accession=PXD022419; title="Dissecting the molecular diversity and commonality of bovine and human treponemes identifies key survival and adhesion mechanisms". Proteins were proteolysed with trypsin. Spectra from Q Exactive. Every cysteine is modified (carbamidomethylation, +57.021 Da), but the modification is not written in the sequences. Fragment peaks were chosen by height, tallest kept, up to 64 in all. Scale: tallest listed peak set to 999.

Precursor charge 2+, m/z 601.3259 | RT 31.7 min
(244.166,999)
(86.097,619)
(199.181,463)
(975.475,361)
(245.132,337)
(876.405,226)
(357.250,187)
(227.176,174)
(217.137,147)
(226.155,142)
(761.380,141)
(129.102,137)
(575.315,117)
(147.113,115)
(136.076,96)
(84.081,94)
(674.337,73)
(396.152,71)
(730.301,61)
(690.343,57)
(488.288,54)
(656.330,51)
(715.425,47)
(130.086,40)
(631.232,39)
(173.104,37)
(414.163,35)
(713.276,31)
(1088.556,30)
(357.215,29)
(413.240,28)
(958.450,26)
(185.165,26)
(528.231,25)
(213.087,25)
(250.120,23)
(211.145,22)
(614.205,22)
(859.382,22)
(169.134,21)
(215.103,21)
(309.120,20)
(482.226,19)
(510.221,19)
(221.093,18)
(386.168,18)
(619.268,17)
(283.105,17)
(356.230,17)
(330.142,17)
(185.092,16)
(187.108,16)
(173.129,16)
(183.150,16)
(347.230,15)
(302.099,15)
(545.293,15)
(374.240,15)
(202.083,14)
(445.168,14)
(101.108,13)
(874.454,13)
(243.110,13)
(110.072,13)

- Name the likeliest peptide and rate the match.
  IIVDADSNQVK [99%]

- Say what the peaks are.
  147.11 is y1; 374.24 is y3; 488.29 is y4; 575.32 is y5; 690.34 is y6; 761.38 is y7; 876.41 is y8; 975.48 is y9; 1088.56 is y10; 227.18 is b2; 129.10 is y1-H2O; 130.09 is y1-NH3; 356.23 is y3-H2O; 357.22 is y3-NH3; 859.38 is y8-NH3; 958.45 is y9-NH3; 199.18 is a2; 187.11 is internal-VD-CO; 202.08 is internal-SN; 215.10 is internal-VD; 243.11 is internal-NQ; 302.10 is internal-DAD; 330.14 is internal-SNQ; 445.17 is internal-DSNQ; 84.08 is imm(K-NH3); 86.10 is imm(L/I); 101.11 is imm(K)